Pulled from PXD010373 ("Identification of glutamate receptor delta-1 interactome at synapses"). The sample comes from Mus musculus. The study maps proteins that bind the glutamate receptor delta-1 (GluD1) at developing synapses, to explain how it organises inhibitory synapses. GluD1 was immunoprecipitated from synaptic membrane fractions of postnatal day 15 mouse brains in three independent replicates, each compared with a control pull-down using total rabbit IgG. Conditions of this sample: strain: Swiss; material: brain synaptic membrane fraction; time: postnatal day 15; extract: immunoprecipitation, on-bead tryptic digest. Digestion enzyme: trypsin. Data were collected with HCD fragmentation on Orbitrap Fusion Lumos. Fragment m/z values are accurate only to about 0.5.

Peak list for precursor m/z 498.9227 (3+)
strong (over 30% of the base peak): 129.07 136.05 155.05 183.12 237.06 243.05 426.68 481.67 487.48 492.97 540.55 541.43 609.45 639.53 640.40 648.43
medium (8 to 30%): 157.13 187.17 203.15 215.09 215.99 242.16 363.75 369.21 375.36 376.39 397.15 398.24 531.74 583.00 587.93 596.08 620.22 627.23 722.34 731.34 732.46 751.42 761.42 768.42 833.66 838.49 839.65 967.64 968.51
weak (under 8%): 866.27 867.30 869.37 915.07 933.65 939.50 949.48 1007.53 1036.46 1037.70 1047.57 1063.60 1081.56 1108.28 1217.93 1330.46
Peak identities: y3 at 397.15, y6 at 751.42, y6²⁺ at 376.39, y7 at 838.49, y8 at 967.64, y9²⁺ at 540.55, y11²⁺ at 620.22, y12²⁺ at 648.43, b3²⁺ at 129.07, y2-H2O at 242.16, y8-H2O at 949.48, y9-NH3 at 1063.60, y9-H2O²⁺ at 531.74, b2-NH3 at 183.12, b8-H2O²⁺ at 363.75, b11-NH3 at 1081.56, b12-H2O²⁺ at 609.45, precursor-H2O³⁺ at 492.97, y7 iso1 at 839.65, y8 iso1 at 968.51
Possible peptides:
#1 QAGGTIESPKEHQL (0.99)
Modified residues: none
Monoisotopic mass: 1493.7474 Da
Precursor error: -0.8 ppm
Explained intensity: 40%
Neutral mass: 1493.746 Da
Order taken from the database: Q1-A2, G4-T5, P9-E11, H12-L14